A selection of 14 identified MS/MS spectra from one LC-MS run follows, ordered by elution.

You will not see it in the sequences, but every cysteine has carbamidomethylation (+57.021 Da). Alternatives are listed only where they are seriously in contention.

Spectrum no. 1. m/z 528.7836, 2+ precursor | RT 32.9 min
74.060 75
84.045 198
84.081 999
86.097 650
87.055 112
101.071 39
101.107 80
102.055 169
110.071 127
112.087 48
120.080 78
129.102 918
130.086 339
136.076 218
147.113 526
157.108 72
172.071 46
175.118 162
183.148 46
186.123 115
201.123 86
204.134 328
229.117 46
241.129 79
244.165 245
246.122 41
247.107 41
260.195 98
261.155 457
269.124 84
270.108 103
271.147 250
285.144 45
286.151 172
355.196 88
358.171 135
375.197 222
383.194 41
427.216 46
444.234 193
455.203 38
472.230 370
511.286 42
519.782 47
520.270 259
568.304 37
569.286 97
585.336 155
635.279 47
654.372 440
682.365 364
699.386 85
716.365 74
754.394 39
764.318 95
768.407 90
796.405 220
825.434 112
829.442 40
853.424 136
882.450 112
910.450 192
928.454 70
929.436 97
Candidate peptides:
  REWPINGGK - very strong
Modified residues: none
Molecular formula: C47H73N15O13
Intensity explained: 77%
Precursor neutral mass: 1055.553 Da
Order not fixed by the main ion series: R1-E2
Explained peaks: [(84.045, "immonium E-H2O"), (84.081, "immonium K-NH3"), (86.097, "immonium L/I"), (87.055, "immonium N"), (101.107, "immonium K"), (102.055, "immonium E"), (112.087, "immonium R-NH3"), (129.102, "y(1)-H2O"), (130.086, "y(1)-NH3"), (147.113, "y(1)"), (172.071, "int(NG)"), (186.123, "y(2)-H2O"), (204.134, "y(2)"), (261.155, "y(3)"), (269.124, "b(2)-NH3"), (285.144, "b(4)++"), (286.151, "b(2)"), (358.171, "y(4)-NH3"), (375.197, "y(4)"), (427.216, "b(7)++"), (444.234, "a(3)"), (455.203, "b(3)-NH3"), (472.230, "b(3)"), (519.782, "precursor-H2O++"), (520.270, "precursor-NH3++"), (568.304, "y(6)-NH3"), (569.286, "b(4)"), (585.336, "y(6)"), (654.372, "a(5)"), (682.365, "b(5)"), (754.394, "y(7)-NH3"), (796.405, "b(6)"), (825.434, "a(7)"), (853.424, "b(7)"), (882.450, "y(8)-H2O"), (910.450, "b(8)")]

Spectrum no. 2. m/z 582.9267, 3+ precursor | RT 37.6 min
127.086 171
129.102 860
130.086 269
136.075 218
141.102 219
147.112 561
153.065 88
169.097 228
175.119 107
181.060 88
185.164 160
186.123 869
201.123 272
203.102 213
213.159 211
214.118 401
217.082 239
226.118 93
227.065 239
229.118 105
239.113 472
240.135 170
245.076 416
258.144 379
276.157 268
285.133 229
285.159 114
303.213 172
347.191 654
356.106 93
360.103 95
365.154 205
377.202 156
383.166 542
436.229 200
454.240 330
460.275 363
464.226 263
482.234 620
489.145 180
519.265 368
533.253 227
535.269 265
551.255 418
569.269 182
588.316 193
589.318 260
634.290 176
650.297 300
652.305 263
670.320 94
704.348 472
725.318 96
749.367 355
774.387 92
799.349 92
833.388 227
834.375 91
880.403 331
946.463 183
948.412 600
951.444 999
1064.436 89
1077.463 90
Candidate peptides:
  HTSGVSTEDEDEIAEK - very strong
Modified residues: none
Molecular formula: C70H111N19O33
Intensity explained: 55%
Precursor neutral mass: 1745.758 Da
Order not fixed by the main ion series: H1-T2, S3-G4
Explained peaks: [(129.102, "y(1)-H2O"), (130.086, "y(1)-NH3"), (147.112, "y(1)"), (217.082, "int(ED-CO)"), (227.065, "int(ED-H2O)"), (239.113, "b(2)"), (245.076, "int(ED)"), (258.144, "y(2)-H2O"), (276.157, "y(2)"), (285.133, "b(6)++"), (347.191, "y(3)"), (360.103, "int(DED)"), (365.154, "b(4)-H2O"), (383.166, "b(4)"), (454.240, "a(5)"), (460.275, "y(4)"), (464.226, "b(5)-H2O"), (482.234, "b(5)"), (489.145, "int(EDED)"), (551.255, "b(6)-H2O"), (569.269, "b(6)"), (589.318, "y(5)"), (652.305, "b(7)-H2O"), (670.320, "b(7)"), (704.348, "y(6)"), (799.349, "b(8)"), (833.388, "y(7)"), (948.412, "y(8)"), (1077.463, "y(9)")]

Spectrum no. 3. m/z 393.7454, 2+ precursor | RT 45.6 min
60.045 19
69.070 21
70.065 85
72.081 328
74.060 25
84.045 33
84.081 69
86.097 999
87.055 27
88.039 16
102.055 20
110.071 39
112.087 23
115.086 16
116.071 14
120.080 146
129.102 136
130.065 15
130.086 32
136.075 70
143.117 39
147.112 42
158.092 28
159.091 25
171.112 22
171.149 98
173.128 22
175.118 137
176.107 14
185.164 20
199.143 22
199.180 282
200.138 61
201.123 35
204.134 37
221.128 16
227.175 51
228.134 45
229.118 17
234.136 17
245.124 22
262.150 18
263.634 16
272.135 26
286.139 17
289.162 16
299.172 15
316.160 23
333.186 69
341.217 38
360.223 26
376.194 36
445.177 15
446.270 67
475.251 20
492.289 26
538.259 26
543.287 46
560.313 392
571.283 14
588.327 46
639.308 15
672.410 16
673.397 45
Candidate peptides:
  LINIASR - very strong
Modified residues: none
Molecular formula: C34H63N11O10
Intensity explained: 57%
Precursor neutral mass: 785.476 Da
Order not fixed by the main ion series: none
Explained peaks: [(60.045, "immonium S"), (86.097, "immonium L/I"), (87.055, "immonium N"), (112.087, "immonium R-NH3"), (158.092, "y(1)-NH3"), (175.118, "y(1)"), (199.180, "a(2)"), (200.138, "int(IN-CO)"), (227.175, "b(2)"), (228.134, "int(IN)"), (245.124, "y(2)-NH3"), (262.150, "y(2)"), (299.172, "int(NIA)"), (316.160, "y(3)-NH3"), (333.186, "y(3)"), (341.217, "b(3)"), (446.270, "y(4)"), (543.287, "y(5)-NH3"), (560.313, "y(5)"), (673.397, "y(6)")]

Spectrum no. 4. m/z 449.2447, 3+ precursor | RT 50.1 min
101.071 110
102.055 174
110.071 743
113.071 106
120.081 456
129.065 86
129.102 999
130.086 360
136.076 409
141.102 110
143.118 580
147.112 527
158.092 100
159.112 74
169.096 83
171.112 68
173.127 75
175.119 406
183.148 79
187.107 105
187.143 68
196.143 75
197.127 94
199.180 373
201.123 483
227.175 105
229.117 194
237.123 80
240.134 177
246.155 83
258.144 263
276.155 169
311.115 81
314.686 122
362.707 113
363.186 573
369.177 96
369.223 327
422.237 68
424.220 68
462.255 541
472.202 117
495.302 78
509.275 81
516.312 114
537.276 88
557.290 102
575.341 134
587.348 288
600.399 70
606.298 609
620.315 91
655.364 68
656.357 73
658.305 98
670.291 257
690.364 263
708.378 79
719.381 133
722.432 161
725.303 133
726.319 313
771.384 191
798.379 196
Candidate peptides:
  IKEEGVDIVSEK - very strong
Modified residues: none
Molecular formula: C58H100N14O22
Intensity explained: 32%
Precursor neutral mass: 1344.712 Da
Order not fixed by the main ion series: I1-G5
Explained peaks: [(102.055, "immonium E"), (129.102, "y(1)-H2O"), (130.086, "y(1)-NH3"), (147.112, "y(1)"), (258.144, "y(2)-H2O"), (276.155, "y(2)"), (363.186, "y(3)"), (462.255, "y(4)"), (557.290, "b(5)"), (575.341, "y(5)"), (656.357, "b(6)"), (690.364, "y(6)"), (771.384, "b(7)")]

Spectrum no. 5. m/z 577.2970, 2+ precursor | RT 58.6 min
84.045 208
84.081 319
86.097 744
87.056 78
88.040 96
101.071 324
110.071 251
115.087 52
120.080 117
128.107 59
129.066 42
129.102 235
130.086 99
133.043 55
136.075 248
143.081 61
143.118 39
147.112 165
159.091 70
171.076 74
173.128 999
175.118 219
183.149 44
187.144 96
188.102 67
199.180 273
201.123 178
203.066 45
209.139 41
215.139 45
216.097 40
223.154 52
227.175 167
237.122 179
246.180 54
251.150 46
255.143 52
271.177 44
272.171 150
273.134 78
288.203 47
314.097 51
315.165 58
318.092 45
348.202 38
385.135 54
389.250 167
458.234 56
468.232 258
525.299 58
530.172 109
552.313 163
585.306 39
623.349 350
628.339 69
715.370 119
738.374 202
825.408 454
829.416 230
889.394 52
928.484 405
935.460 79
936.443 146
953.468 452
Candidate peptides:
  SIQSDAYTLR - very strong
Modified residues: none
Molecular formula: C49H80N14O18
Intensity explained: 57%
Precursor neutral mass: 1152.579 Da
Order not fixed by the main ion series: S1-I2
Explained peaks: [(84.045, "immonium Q-NH3"), (86.097, "immonium L/I"), (88.040, "immonium D"), (101.071, "immonium Q"), (136.075, "immonium Y"), (173.128, "a(2)"), (175.118, "y(1)"), (187.144, "int(TL-CO)"), (188.102, "int(QS-CO)"), (201.123, "b(2)"), (203.066, "int(SD)"), (215.139, "int(TL)"), (216.097, "int(QS)"), (271.177, "y(2)-NH3"), (288.203, "y(2)"), (389.250, "y(3)"), (468.232, "y(8)-H2O++"), (552.313, "y(4)"), (623.349, "y(5)"), (738.374, "y(6)"), (825.408, "y(7)"), (935.460, "y(8)-H2O"), (936.443, "y(8)-NH3"), (953.468, "y(8)")]

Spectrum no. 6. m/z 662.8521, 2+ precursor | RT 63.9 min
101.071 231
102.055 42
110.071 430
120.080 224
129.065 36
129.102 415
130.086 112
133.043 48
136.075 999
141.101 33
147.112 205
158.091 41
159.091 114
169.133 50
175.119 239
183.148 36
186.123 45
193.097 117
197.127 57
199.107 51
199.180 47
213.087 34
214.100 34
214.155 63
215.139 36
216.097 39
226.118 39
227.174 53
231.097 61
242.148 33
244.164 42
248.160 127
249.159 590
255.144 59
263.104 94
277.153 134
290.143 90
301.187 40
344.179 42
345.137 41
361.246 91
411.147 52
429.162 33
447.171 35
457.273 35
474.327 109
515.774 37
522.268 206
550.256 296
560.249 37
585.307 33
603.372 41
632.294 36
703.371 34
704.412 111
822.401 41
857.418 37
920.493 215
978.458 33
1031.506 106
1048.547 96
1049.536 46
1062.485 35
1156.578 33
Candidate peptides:
  YLQSETELITK - very strong
Modified residues: none
Molecular formula: C59H97N13O21
Intensity explained: 60%
Precursor neutral mass: 1323.690 Da
Order not fixed by the main ion series: Y1-L2, S4-E5
Explained peaks: [(101.071, "immonium Q"), (102.055, "immonium E"), (129.102, "y(1)-H2O"), (130.086, "y(1)-NH3"), (136.075, "immonium Y"), (147.112, "y(1)"), (197.127, "int(IT-H2O)"), (199.180, "int(LI-CO)"), (213.087, "int(ET-H2O)"), (214.155, "int(LQ-CO)"), (215.139, "int(IT)"), (216.097, "int(QS)"), (227.174, "int(LI)"), (231.097, "int(ET)"), (242.148, "int(LQ)"), (248.160, "y(2)"), (249.159, "a(2)"), (277.153, "b(2)"), (344.179, "int(TEL)"), (345.137, "int(QSE)"), (361.246, "y(3)"), (447.171, "int(SETE)"), (474.327, "y(4)"), (515.774, "y(9)-H2O++"), (603.372, "y(5)"), (704.412, "y(6)"), (920.493, "y(8)"), (1031.506, "y(9)-NH3"), (1048.547, "y(9)")]

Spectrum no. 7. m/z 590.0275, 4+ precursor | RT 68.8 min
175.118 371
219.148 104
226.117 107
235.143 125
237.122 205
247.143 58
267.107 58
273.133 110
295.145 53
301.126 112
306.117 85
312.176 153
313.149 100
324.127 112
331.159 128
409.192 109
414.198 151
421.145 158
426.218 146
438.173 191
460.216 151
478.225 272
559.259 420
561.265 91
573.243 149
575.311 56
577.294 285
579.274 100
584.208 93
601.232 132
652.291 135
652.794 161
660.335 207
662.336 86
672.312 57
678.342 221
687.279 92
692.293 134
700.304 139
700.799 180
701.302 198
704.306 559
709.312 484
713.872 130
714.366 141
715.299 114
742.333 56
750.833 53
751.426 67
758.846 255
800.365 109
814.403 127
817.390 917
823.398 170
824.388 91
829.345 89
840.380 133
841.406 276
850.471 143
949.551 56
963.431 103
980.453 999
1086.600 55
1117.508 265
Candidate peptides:
  SDKFVTYVNGEHYIDYNHR - very strong
Modified residues: none
Molecular formula: C106H149N29O33
Intensity explained: 76%
Precursor neutral mass: 2356.081 Da
Order not fixed by the main ion series: S1-K3, G10-E11
Explained peaks: [(175.118, "y(1)"), (219.148, "int(FV-CO)"), (247.143, "int(FV)"), (267.107, "int(EH)"), (273.133, "y(6)+++"), (295.145, "y(4)++"), (301.126, "int(HY)"), (306.117, "int(GEH-H2O)"), (312.176, "y(2)"), (313.149, "b(3)-H2O"), (324.127, "int(GEH)"), (331.159, "b(3)"), (409.192, "y(3)-NH3"), (426.218, "y(3)"), (438.173, "int(NGEH)"), (460.216, "b(4)-H2O"), (478.225, "b(4)"), (559.259, "y(8)++"), (577.294, "b(5)"), (652.291, "y(10)++"), (652.794, "y(10)++ iso1"), (660.335, "b(6)-H2O"), (678.342, "b(6)"), (687.279, "y(5)-NH3"), (700.304, "y(11)-H2O++"), (700.799, "y(11)-NH3++"), (701.302, "y(11)-NH3++ iso1"), (704.306, "y(5)"), (709.312, "y(11)++"), (758.846, "y(12)++"), (800.365, "y(6)-NH3"), (817.390, "y(6)"), (823.398, "b(7)-H2O"), (840.380, "y(13)++"), (841.406, "b(7)"), (963.431, "y(7)-NH3"), (980.453, "y(7)"), (1117.508, "y(8)")]

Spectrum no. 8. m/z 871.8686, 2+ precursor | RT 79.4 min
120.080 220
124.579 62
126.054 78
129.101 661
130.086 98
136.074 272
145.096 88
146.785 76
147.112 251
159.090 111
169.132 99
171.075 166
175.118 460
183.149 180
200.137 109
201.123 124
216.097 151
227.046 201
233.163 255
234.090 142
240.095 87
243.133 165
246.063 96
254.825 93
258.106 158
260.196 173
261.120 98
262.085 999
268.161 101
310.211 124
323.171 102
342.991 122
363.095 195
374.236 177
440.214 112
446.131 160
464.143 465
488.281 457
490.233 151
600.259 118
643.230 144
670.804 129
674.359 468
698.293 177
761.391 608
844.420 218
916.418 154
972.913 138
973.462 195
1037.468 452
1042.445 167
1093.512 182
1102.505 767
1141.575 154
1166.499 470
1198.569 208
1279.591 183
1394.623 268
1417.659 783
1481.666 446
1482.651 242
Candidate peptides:
  TCSDLEEM[+15.9949]SWNNLK - very strong
Modified residues: oxidation on M8
Molecular formula: C71H111N19O28S2
Intensity explained: 59%
Precursor neutral mass: 1741.723 Da
Order not fixed by the main ion series: T1-C2, E7-M8
Explained peaks: [(129.101, "y(1)-H2O"), (130.086, "y(1)-NH3"), (147.112, "y(1)"), (159.090, "immonium W"), (234.090, "a(2)"), (243.133, "int(LE)"), (260.196, "y(2)"), (262.085, "b(2)"), (363.095, "int(CSD)"), (374.236, "y(3)"), (446.131, "b(4)-H2O"), (464.143, "b(4)"), (488.281, "y(4)"), (674.359, "y(5)"), (761.391, "y(6)"), (1037.468, "y(8)"), (1102.505, "y(9)-CH4SO"), (1166.499, "y(9)"), (1279.591, "y(10)"), (1394.623, "y(11)"), (1417.659, "y(12)-CH4SO"), (1481.666, "y(12)")]

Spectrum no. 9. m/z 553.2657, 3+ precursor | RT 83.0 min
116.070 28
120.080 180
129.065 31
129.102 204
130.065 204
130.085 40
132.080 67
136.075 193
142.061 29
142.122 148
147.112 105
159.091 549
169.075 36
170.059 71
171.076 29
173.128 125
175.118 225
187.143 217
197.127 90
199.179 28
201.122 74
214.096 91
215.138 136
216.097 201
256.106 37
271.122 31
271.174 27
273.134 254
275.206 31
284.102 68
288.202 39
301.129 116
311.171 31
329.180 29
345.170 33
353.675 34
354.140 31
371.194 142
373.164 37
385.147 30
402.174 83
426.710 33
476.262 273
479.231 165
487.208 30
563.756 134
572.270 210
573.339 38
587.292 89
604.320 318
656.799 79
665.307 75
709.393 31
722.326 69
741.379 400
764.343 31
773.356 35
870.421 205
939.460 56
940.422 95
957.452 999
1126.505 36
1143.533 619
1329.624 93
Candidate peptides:
  ITNWWSEHQGMLR - very strong
Modified residues: none
Molecular formula: C74H108N22O20S
Intensity explained: 74%
Precursor neutral mass: 1656.775 Da
Order not fixed by the main ion series: I1-T2, G10-M11
Explained peaks: [(159.091, "immonium W"), (175.118, "y(1)"), (187.143, "a(2)"), (197.127, "b(2)-H2O"), (215.138, "b(2)"), (216.097, "int(TN)"), (271.174, "y(2)-NH3"), (273.134, "int(NW-CO)"), (288.202, "y(2)"), (301.129, "int(NW)"), (311.171, "b(3)-H2O"), (329.180, "b(3)"), (345.170, "int(WW-CO)"), (354.140, "int(SEH)"), (371.194, "y(6)++"), (373.164, "int(WW)"), (402.174, "int(TNW)"), (426.710, "y(7)-H2O++"), (476.262, "y(4)"), (479.231, "y(8)++"), (487.208, "int(NWW)"), (563.756, "y(9)-NH3++"), (572.270, "y(9)++"), (587.292, "y(5)-NH3"), (604.320, "y(5)"), (656.799, "y(10)-NH3++"), (665.307, "y(10)++"), (722.326, "y(11)++"), (741.379, "y(6)"), (764.343, "y(12)-NH3++"), (870.421, "y(7)"), (940.422, "y(8)-NH3"), (957.452, "y(8)"), (1126.505, "y(9)-NH3"), (1143.533, "y(9)")]

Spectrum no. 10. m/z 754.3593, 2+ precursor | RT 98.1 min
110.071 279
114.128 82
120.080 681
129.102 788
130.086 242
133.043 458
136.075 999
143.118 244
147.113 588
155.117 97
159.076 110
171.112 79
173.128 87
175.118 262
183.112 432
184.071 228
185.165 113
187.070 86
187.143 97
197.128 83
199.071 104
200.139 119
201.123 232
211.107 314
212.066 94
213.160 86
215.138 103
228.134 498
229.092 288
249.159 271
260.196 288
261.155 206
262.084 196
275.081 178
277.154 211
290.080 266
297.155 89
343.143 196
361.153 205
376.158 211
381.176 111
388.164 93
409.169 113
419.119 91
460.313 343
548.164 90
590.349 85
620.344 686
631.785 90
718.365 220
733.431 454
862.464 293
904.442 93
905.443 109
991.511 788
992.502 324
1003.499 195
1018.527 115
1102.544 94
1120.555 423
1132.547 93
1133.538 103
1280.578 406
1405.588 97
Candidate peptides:
  LNCEEEICSILK - very strong
Modified residues: only the fixed ones
Molecular formula: C62H106N16O23S2
Intensity explained: 48%
Precursor neutral mass: 1506.704 Da
Order not fixed by the main ion series: L1-N2, S9-I10
Explained peaks: [(129.102, "y(1)-H2O"), (130.086, "y(1)-NH3"), (133.043, "immonium C(cam)"), (147.113, "y(1)"), (200.139, "a(2)"), (211.107, "b(2)-NH3"), (228.134, "b(2)"), (260.196, "y(2)"), (343.143, "int(ICS-H2O)"), (361.153, "int(ICS)"), (388.164, "b(3)"), (460.313, "y(4)"), (548.164, "int(CEEE)"), (620.344, "y(5)"), (631.785, "y(10)-H2O++"), (733.431, "y(6)"), (862.464, "y(7)"), (991.511, "y(8)"), (1102.544, "y(9)-H2O"), (1120.555, "y(9)"), (1280.578, "y(10)")]

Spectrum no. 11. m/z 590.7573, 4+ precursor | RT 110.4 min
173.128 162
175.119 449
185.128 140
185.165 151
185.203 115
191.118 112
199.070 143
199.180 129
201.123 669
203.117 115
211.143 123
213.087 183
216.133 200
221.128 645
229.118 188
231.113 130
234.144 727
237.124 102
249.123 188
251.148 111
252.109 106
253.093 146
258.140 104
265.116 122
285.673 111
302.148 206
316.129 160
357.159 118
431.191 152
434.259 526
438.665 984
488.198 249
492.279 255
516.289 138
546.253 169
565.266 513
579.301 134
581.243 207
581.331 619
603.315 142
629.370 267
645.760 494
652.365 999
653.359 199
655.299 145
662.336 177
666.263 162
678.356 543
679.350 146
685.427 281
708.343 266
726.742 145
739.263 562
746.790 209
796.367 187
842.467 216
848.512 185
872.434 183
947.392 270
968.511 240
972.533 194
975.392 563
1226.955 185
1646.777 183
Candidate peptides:
  HNDDEQHVWESDSEAFTVSK - very strong
Modified residues: none
Molecular formula: C100H142N28O39
Intensity explained: 40%
Precursor neutral mass: 2359.000 Da
Order not fixed by the main ion series: H1-N2, D3-Q6, S11-D12, S13-E14, T17-V18, S19-K20
Explained peaks: [(216.133, "y(2)-H2O"), (234.144, "y(2)"), (252.109, "b(2)"), (434.259, "y(4)"), (438.665, "b(7)++"), (488.198, "b(8)++"), (581.243, "b(9)++"), (581.331, "y(5)"), (645.760, "b(10)++"), (652.365, "y(6)"), (739.263, "b(6)"), (746.790, "b(12)++"), (947.392, "a(8)"), (975.392, "b(8)")]

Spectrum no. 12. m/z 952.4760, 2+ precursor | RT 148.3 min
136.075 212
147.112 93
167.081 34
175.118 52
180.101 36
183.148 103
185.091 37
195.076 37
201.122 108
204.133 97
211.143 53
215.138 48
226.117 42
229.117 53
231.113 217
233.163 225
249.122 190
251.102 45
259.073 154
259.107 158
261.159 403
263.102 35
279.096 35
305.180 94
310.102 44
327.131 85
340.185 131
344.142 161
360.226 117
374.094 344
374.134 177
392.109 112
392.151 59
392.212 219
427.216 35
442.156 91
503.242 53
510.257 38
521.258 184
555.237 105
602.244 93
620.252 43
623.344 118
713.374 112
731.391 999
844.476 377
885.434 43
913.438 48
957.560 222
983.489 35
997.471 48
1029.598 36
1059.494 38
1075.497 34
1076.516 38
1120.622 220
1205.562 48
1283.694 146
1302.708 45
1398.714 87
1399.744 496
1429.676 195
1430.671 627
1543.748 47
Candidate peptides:
  EFDLDYYLLPIESTGK at M+1 - strong
Modified residues: none
Molecular formula: C89H131N17O29
Intensity explained: 54%
Precursor neutral mass: 1902.937 Da (M+1 peak)
Order not fixed by the main ion series: E1-D3, P10-I11
Explained peaks: [(136.075, "immonium Y"), (147.112, "y(1)"), (183.148, "int(LP-CO)"), (201.122, "int(DL-CO)"), (204.133, "y(2)"), (211.143, "int(LP)"), (229.117, "int(DL)"), (249.122, "a(2)"), (251.102, "int(DY-CO)"), (259.107, "b(2)-H2O"), (263.102, "int(FD)"), (279.096, "int(DY)"), (305.180, "y(3)"), (327.131, "int(YY)"), (340.185, "int(PIE)"), (344.142, "int(DLD)"), (374.134, "b(3)-H2O"), (392.151, "b(3)"), (392.212, "y(4)"), (427.216, "int(PIES)"), (503.242, "y(5)-H2O"), (521.258, "y(5)"), (602.244, "b(5)-H2O"), (620.252, "b(5)"), (713.374, "y(7)-H2O"), (731.391, "y(7)"), (844.476, "y(8)"), (957.560, "y(9)"), (1120.622, "y(10)"), (1283.694, "y(11)"), (1398.714, "y(12)")]

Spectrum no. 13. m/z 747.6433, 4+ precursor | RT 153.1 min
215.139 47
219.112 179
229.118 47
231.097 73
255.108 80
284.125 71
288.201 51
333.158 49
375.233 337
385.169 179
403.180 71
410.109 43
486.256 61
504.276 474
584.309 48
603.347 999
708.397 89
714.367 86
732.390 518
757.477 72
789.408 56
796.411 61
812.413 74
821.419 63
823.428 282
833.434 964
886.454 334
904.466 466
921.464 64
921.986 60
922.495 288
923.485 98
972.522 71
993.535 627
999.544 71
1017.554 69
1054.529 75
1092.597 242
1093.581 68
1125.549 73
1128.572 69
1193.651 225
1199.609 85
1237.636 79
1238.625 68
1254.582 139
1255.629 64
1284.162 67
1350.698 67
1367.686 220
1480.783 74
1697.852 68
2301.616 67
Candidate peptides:
  AFGQSILDNQVVHFTLAELATEVESLR - strong
Modified residues: none
Molecular formula: C133H211N35O43
Intensity explained: 57%
Precursor neutral mass: 2986.544 Da
Order not fixed by the main ion series: A1-F2, G3-A17, L26-R27
Explained peaks: [(215.139, "int(TL)"), (219.112, "b(2)"), (229.118, "int(LD)"), (231.097, "int(TE)"), (288.201, "y(2)"), (375.233, "y(3)"), (504.276, "y(4)"), (603.347, "y(5)"), (714.367, "y(6)-H2O"), (732.390, "y(6)"), (833.434, "y(7)"), (886.454, "y(8)-H2O"), (904.466, "y(8)"), (921.464, "b(17)++"), (999.544, "y(9)-H2O"), (1017.554, "y(9)"), (1128.572, "b(21)++"), (1199.609, "y(11)-H2O"), (1255.629, "b(12)-NH3"), (1284.162, "y(23)-NH3++"), (1350.698, "b(25)++")]
Further peaks fit a co-eluting peptide: DSVTVAVDAVIYSR, 2+, precursor 747.89. Ions: b(4) 403.180, y(6) 708.397, y(7) 823.428, y(8) 922.495, y(9) 993.535, y(10) 1092.597, y(11) 1193.651

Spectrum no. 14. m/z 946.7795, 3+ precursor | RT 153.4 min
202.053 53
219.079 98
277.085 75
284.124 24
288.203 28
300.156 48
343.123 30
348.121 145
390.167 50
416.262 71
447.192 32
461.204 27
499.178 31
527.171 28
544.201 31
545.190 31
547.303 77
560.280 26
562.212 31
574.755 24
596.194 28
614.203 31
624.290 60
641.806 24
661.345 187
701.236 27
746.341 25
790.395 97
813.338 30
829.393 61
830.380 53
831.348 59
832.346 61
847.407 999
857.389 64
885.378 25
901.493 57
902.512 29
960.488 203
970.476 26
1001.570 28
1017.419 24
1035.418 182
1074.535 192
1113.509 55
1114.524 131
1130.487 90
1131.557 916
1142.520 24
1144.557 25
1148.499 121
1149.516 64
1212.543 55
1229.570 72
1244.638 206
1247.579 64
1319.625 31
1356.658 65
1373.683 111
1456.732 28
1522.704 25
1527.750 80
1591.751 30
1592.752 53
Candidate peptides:
  SGTDNSSSIADLVAM[+15.9949]EIGNIGENMQLR - very strong
Modified residues: oxidation on M15
Molecular formula: C114H192N34O46S2
Intensity explained: 84%
Precursor neutral mass: 2837.317 Da
Order not fixed by the main ion series: S1-S6, S7-D11, A14-M15, L26-R27
Explained peaks: [(219.079, "int(AM[+15.9949])"), (277.085, "int(M[+15.9949]E)"), (288.203, "y(2)"), (300.156, "int(IAD)"), (343.123, "b(4)-H2O"), (348.121, "int(AM[+15.9949]E)"), (390.167, "int(M[+15.9949]EI)"), (416.262, "y(3)"), (447.192, "int(VAM[+15.9949]E)"), (461.204, "int(AM[+15.9949]EI)"), (544.201, "b(6)-H2O"), (545.190, "b(6)-NH3"), (547.303, "y(4)"), (562.212, "b(6)"), (661.345, "y(5)"), (790.395, "y(6)"), (829.393, "y(7)-H2O"), (830.380, "y(7)-NH3"), (831.348, "b(9)-H2O"), (832.346, "b(9)-H2O iso1"), (847.407, "y(7)"), (960.488, "y(8)"), (1017.419, "b(11)-H2O"), (1035.418, "b(11)"), (1074.535, "y(9)"), (1114.524, "y(10)-NH3"), (1130.487, "b(12)-H2O"), (1131.557, "y(10)"), (1148.499, "b(12)"), (1229.570, "b(13)-H2O"), (1244.638, "y(11)"), (1247.579, "b(13)"), (1356.658, "y(12)-NH3"), (1373.683, "y(12)"), (1527.750, "y(14)-CH4SO"), (1591.751, "y(14)"), (1592.752, "y(14) iso1")]

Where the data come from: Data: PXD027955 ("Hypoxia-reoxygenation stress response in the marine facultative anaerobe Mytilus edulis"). Organism: Mytilus edulis. The sample: material: digestive gland mitochondria; extract: phosphoprotein enrichment; treatment: normoxic control. Digestion of the proteins employed trypsin. Run on Q Exactive.